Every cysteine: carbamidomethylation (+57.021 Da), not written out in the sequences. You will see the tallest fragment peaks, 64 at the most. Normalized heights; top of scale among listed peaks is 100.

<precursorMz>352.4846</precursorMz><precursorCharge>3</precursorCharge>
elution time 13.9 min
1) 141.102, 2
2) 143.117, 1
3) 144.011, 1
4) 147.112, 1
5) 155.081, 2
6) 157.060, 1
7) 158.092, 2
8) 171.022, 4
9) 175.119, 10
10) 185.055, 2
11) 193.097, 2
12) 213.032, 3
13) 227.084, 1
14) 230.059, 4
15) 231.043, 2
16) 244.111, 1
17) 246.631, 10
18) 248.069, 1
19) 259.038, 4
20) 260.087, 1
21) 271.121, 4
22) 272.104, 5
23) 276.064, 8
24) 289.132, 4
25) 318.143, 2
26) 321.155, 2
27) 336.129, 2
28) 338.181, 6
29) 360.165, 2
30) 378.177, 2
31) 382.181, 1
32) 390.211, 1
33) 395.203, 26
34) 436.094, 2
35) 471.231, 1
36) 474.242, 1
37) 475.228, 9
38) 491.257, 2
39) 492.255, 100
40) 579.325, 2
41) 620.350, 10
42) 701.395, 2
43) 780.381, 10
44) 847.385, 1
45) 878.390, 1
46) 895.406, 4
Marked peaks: 175.119 = y1, 338.181 = y2, 395.203 = y3, 492.255 = y4, 246.631 = y4(2+), 620.350 = y5, 780.381 = y6, 895.406 = y7, 276.064 = b2, 436.094 = b3, 158.092 = y1-17, 321.155 = y2-17, 378.177 = y3-17, 474.242 = y4-18, 475.228 = y4-17, 382.181 = y6-17(2+), 248.069 = a2, 155.081 = internal PG, 289.132 = internal CK, 318.143 = internal PGY
Proposed sequence: CDCKPGYR [0.99]
Calculated mass: 1054.4324 Da | Error: -0.4 ppm | Backbone bonds with an ion: 7 of 7 | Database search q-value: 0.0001 | Precursor neutral mass: 1054.432 Da

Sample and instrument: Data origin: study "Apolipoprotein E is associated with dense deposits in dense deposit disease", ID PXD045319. The sample analysed here came from Homo sapiens. Sample conditions: material: laser-microdissected glomeruli (FFPE kidney biopsy); clinical group: dense deposit disease. The peptides come from proteins digested with trypsin.